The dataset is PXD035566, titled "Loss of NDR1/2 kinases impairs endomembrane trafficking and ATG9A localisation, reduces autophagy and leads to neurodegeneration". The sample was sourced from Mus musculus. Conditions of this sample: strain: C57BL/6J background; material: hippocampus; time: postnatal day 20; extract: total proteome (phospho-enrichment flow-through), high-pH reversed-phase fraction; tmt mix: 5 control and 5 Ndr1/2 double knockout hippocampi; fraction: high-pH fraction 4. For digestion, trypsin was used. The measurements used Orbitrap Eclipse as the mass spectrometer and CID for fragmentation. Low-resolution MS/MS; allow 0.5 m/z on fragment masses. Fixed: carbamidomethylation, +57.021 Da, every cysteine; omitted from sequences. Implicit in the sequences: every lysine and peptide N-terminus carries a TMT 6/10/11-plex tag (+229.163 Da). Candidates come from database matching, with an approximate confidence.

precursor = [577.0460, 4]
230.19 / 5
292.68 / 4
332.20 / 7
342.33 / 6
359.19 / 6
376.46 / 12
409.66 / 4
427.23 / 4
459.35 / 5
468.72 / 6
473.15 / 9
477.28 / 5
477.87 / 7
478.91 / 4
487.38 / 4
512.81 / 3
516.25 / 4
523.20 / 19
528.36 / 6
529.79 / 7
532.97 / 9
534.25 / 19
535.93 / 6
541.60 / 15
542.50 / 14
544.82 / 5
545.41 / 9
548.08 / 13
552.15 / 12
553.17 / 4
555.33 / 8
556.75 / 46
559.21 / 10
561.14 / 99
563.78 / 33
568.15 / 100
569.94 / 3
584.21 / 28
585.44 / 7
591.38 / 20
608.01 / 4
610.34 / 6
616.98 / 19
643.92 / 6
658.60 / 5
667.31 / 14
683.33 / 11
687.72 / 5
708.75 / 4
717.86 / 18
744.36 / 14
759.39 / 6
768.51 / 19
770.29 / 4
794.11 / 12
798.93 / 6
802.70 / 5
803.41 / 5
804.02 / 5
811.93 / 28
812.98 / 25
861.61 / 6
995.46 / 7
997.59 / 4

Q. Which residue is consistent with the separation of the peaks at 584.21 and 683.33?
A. A residue mass of 99.07, that of valine (V), matches the observed gap of 99.12.

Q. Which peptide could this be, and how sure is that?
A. EPQVSTTTHYNHM(ox)GTK (prob. 99%)

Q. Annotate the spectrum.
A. 459.35: y_2-18 | 477.28: y_2 | 516.25: y_3-18 | 534.25: y_3 | 541.60: y_12^3 | 584.21: b_3 | 591.38: b_13^3 | 616.98: y_8^2 | 667.31: y_9^2 | 683.33: b_4 | 717.86: y_10^2 | 744.36: b_11^2 | 768.51: y_11^2 | 770.29: b_5 | 811.93: y_12^2 | 861.61: y_13^2

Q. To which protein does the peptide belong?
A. Receptor-type tyrosine-protein phosphatase zeta (Ptprz1, B9EKR1), residues 458 to 473.

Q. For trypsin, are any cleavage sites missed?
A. No, none.